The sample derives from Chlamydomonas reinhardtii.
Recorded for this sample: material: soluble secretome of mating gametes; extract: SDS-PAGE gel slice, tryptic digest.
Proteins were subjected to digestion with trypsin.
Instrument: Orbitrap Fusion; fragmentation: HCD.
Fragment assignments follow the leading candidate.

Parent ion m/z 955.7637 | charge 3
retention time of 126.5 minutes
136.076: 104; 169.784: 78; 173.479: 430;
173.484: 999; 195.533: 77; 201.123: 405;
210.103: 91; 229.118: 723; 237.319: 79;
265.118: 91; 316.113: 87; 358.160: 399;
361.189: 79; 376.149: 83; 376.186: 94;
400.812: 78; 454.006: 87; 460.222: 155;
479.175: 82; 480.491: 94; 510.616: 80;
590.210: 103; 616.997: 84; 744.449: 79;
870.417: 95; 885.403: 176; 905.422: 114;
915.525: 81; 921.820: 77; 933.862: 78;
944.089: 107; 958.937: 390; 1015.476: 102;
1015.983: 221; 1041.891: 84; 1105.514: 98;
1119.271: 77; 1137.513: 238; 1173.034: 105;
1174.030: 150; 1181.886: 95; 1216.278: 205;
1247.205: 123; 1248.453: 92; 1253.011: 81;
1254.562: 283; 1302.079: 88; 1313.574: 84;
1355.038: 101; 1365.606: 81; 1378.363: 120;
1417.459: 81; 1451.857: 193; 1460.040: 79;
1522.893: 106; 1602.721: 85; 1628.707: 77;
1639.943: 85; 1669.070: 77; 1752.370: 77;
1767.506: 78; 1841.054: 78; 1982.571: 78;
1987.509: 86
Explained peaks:
y11	1313.574
y15^2	885.403
y16^2	958.937
y17^2	1015.476
y19^2	1137.513
y20^2	1173.034
y21^2	1254.562
b2	229.118
b3	358.160
y4-NH3	460.222
y7-CH4SO	870.417
y19-CH4SO^2	1105.514
a2	201.123
internal ADE	316.113
internal IFD	376.186
internal EYAD	479.175
imm. Y	136.076
y17^2 13C	1015.983
Putative peptide: VEEYADEIFDLLDNGAHM[Oxidation]YFC[Carbamidomethyl]GLK
Match confidence: probable
Modifications: oxidation on M18 and carbamidomethylation on C21 | Elemental formula: C128H185N29O42S2 | Mass error: +0.7 ppm | Backbone bonds with an ion: 8 of 23 | Neutral mass: 2864.269 Da